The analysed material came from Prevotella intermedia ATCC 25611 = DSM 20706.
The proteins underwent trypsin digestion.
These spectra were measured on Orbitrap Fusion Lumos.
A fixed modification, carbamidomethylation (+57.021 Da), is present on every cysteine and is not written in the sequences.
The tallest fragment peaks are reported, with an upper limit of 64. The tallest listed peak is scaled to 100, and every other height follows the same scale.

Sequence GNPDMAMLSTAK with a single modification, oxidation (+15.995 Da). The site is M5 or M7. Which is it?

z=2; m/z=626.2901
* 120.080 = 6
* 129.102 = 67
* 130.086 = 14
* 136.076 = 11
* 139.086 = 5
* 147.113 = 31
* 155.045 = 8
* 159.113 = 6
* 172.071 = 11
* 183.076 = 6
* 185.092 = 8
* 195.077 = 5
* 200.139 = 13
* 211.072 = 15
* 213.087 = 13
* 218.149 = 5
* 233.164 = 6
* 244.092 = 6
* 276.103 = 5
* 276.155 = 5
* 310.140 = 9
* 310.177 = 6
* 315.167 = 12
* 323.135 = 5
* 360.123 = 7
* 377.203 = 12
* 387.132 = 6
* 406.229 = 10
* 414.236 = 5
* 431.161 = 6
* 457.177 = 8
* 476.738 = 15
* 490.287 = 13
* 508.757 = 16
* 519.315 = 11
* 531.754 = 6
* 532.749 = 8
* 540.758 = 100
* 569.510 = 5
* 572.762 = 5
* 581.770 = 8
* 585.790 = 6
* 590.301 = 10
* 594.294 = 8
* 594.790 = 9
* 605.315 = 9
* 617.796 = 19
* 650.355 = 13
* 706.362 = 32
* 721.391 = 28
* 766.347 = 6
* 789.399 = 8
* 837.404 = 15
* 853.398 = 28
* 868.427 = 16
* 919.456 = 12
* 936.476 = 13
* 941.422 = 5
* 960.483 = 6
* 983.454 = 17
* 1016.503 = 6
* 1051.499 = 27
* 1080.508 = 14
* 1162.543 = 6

The modification sits at M5, so the peptide is GNPDM[Oxidation]AMLSTAK. Evidence: y_6 at 650.355 and y_7 at 721.391. Fits M5. Does not fit M7.

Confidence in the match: 0.99
Peak annotations: 129.102 (y_1-H2O), 130.086 (y_1-NH3), 147.113 (y_1), 155.045 (b_2-NH3), 172.071 (b_2), 200.139 (y_2-H2O), 218.149 (y_2), 360.123 (int. PDM[Oxidation]), 406.229 (y_4), 431.161 (int. PDM[Oxidation]A), 508.757 (y_10-CH4SO^2), 519.315 (y_5), 531.754 (y_10-H2O^2), 540.758 (y_10^2), 594.294 (parent-CH4SO^2), 594.790 (parent-CH4SO^2 M+1), 650.355 (y_6), 721.391 (y_7), 868.427 (y_8), 919.456 (y_9-CH4SO), 983.454 (y_9), 1016.503 (y_10-CH4SO), 1080.508 (y_10)